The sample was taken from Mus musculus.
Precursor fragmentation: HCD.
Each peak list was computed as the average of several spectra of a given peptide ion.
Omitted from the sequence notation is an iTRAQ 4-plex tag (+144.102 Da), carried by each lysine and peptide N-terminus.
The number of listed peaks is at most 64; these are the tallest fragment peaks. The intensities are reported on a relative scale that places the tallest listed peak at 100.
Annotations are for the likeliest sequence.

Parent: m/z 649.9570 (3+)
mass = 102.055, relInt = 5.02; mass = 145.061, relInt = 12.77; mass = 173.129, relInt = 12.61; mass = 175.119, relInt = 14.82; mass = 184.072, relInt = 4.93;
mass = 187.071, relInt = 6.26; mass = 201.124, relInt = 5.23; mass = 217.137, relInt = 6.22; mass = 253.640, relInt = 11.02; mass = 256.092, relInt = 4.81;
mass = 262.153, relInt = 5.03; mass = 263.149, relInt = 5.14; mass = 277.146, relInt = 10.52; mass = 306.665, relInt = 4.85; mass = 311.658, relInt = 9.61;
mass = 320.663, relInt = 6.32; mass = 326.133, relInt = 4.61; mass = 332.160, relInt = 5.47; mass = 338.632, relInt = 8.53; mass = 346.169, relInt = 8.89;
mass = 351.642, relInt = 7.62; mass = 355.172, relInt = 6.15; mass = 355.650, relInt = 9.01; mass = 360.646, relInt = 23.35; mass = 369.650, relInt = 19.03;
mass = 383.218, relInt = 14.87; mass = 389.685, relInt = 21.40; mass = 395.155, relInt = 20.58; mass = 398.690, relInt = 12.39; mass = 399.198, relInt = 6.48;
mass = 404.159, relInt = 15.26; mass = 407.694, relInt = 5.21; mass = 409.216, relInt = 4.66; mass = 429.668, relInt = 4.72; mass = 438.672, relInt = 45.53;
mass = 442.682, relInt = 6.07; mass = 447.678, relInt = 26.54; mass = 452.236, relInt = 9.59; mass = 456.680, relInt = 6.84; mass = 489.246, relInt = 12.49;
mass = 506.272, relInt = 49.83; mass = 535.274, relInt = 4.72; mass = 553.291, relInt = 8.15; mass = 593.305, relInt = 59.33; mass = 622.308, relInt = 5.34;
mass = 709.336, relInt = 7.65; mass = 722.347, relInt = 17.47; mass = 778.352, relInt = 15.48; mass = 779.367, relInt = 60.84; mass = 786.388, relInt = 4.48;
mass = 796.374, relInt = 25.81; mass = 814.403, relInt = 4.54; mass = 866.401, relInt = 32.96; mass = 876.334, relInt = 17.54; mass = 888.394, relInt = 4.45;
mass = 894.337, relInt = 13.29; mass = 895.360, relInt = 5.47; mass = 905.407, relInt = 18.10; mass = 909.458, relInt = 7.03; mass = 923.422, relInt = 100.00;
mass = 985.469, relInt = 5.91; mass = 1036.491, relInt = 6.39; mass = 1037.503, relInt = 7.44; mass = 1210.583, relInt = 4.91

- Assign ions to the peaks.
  [(102.055, "imm E"), (145.061, "GS internal"), (173.129, "SI-CO internal"), (175.119, "y1"), (187.071, "GE internal"), (201.124, "SI internal"), (253.640, "y4++"), (262.153, "y2"), (277.146, "b4-H3PO4++"), (320.663, "b5-H3PO4++"), (326.133, "b4++"), (332.160, "SPF internal"), (360.646, "b5-H2O++"), (369.650, "b5++"), (383.218, "b2"), (404.159, "b6-H2O++"), (407.694, "b7-H3PO4++"), (409.216, "y3"), (447.678, "b7-H2O++"), (452.236, "b3-H3PO4"), (456.680, "b7++"), (489.246, "y4-NH3"), (506.272, "y4"), (553.291, "b4-H3PO4"), (593.305, "y5"), (722.347, "y6"), (779.367, "y7"), (866.401, "y8"), (894.337, "b7-H2O"), (905.407, "y9-H2O"), (923.422, "y9"), (1210.583, "y12")]

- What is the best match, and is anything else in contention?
  THS(+79.97)TSSSIGSGESPFSR (85%); else THST(+79.97)SSSIGSGESPFSR (10%); else T(+79.97)HSTSSSIGSGESPFSR (5%)
Positional isomers that this scan does not fully resolve.

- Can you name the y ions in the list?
  y1, y2, y3, y4, y5, y6, y7, y8, y9 and y12.

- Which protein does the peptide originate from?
  Protein NDRG3 (Ndrg3, Q9QYF9), residues 329 to 345.

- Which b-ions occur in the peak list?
  b2, b4, b5 and b7.

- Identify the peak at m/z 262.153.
  m/z 262.153 is y2: the last 2 residues (SR), charge 1+.